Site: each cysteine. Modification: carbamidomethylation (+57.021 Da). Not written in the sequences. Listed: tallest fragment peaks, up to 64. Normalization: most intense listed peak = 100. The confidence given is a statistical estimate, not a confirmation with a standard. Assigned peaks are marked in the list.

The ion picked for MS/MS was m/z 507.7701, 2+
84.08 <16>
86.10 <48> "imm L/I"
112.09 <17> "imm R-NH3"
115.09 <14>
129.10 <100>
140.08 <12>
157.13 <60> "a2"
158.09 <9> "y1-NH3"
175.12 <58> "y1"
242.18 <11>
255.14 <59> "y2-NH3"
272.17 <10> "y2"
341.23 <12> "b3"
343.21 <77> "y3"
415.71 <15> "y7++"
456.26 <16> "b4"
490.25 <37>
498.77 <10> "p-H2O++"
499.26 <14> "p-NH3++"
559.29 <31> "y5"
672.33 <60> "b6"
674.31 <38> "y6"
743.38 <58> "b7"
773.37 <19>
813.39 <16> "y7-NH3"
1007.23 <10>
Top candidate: ALRDSEAPR (prob. 0.99)
Elemental formula: C41H71N15O15; Error: +0.2 ppm; Intensity explained: 74%; Protein: Lipoamide acyltransferase component of branched-chain alpha-keto acid dehydrogenase complex (bkdB, Q9I1M0); Residues: 122-130; Species: Pseudomonas aeruginosa

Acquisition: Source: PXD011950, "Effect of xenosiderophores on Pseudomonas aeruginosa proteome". This one is from Pseudomonas aeruginosa PAO1. Conditions of this sample: strain: PAO1; material: cell lysate; medium: iron-starvation medium. The peptides result from digestion with trypsin. The spectra were recorded on Q Exactive.